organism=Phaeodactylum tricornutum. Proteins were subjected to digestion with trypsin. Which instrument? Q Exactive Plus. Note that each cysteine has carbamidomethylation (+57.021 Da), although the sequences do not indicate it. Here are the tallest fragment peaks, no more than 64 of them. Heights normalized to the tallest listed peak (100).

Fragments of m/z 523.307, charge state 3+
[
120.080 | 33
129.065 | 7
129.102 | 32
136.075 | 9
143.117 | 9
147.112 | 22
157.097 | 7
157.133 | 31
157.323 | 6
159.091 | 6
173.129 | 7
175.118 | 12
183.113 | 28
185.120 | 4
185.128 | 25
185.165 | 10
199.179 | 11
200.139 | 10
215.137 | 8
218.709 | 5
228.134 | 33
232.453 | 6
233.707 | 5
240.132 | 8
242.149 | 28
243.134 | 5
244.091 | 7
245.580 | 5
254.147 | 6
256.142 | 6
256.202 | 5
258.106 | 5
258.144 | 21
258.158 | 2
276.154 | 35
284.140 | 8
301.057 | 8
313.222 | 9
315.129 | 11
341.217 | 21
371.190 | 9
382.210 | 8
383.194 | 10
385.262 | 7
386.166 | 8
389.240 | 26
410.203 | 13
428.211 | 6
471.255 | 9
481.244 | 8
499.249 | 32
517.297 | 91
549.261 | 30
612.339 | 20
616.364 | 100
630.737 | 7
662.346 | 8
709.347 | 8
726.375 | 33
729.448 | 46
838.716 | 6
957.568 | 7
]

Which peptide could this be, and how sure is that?
LAGADAINLLVGALEK
Reliability: very strong

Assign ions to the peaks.
AG internal 129.065
y1-H2O 129.102
y1 147.112
VG internal 157.097
a2 157.133
b2 185.128
IN-CO internal 200.139
LE-CO internal 215.137
IN internal 228.134
b3 242.149
LE internal 243.134
GAD internal 244.091
ADA internal 258.106
y2-H2O 258.144
y2 276.154
AGAD internal 315.129
INL internal 341.217
ADAI internal 371.190
y3 389.240
b5-H2O 410.203
b5 428.211
a6 471.255
b6-H2O 481.244
b6 499.249
y5 517.297
b7 612.339
y6 616.364
b8-NH3 709.347
b8 726.375
y7 729.448

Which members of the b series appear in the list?
b2, b3, b5, b6, b7 and b8.

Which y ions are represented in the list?
y1, y2, y3, y5, y6 and y7.

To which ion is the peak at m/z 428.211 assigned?
Ion b5 is the peak at m/z 428.211: the first 5 residues (LAGAD), charge 1+.

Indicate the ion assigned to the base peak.
m/z 616.364 is y6: the last 6 residues (VGALEK), charge 1+.